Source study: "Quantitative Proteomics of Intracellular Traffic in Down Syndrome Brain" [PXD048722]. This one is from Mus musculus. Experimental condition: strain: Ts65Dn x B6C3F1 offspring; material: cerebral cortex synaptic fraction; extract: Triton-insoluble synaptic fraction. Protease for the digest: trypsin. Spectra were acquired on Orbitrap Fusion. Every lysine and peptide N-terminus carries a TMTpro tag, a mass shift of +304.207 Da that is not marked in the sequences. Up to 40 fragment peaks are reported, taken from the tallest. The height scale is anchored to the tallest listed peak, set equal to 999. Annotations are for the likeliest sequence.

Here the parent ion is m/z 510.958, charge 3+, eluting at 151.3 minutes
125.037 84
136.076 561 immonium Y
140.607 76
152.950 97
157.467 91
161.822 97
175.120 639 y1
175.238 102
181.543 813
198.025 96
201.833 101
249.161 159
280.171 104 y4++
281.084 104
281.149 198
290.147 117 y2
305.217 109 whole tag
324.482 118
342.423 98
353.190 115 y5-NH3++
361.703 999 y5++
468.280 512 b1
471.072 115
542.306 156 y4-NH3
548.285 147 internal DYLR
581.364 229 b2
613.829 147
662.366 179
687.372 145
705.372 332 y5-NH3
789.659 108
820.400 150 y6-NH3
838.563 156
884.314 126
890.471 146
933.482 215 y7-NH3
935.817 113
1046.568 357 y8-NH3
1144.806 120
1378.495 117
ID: YILDYLRDR
Chance of being right: 99%
Molecular formula: C64[13C]7H112N16[15N]2O19
Monoisotopic mass: 1529.8527 Da
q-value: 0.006
From protein: BTB/POZ domain-containing protein KCTD16 (Kctd16, Q5DTY9)